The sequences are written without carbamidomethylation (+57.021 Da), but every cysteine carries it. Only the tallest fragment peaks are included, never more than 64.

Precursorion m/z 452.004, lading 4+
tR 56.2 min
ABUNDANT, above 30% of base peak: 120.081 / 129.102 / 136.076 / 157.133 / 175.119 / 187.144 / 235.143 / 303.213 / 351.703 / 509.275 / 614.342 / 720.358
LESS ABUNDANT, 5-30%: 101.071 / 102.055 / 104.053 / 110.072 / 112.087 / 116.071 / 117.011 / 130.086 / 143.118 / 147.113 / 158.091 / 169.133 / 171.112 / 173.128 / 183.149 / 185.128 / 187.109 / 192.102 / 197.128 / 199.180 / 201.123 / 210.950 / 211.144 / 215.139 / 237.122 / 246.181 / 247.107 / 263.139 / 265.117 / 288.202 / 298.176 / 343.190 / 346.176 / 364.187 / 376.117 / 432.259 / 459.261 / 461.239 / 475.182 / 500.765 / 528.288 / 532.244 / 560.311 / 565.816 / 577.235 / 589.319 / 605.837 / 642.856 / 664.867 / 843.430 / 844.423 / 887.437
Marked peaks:
* 175.119 = y1 +R
* 303.213 = y2 +K
* 432.259 = y3 +E
* 351.703 = y5^2+ +NR
* 509.275 = y8^2+ +LSD
* 565.816 = y9^2+ +L
* 614.342 = y10^2+ +P
* 664.867 = y11^2+ +T
* 263.139 = b2 +VY
* 364.187 = b3 +T
* 158.091 = y1-NH3
* 343.190 = y5-NH3^2+
* 887.437 = y7-NH3
* 500.765 = y8-NH3^2+
* 346.176 = b3-H2O
* 459.261 = b4-H2O
* 560.311 = b5-H2O
* 235.143 = a2
* 173.128 = LS-CO internal
* 183.149 = PL-CO internal
* 187.144 = TI-CO internal
* 197.128 = TI-H2O internal
* 201.123 = LS internal
* 211.144 = PL internal
* 215.139 = TI internal
* 237.122 = YT-CO internal
* 247.107 = YT-H2O internal
* 265.117 = YT internal
* 528.288 = NREK internal
* 102.055 = E immonium
* 112.087 = R-NH3 immonium
* 136.076 = Y immonium
Rank 1: VYTITPLLSDNREKR, 0.99
Modified residues: none
Elemental formula: C79H133N23O25
Calculated mass: 1803.9843 Da
Cleavages seen: 10 of 14

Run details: The biological source of the sample is Homo sapiens. Sample details: material: peripheral blood mononuclear cells; treatment: inflammatory stimulation plus dexamethasone; extract: nuclear proteins; method: Q Exactive LC-MS/MS. Digested with trypsin. Note that fragmentation was by HCD.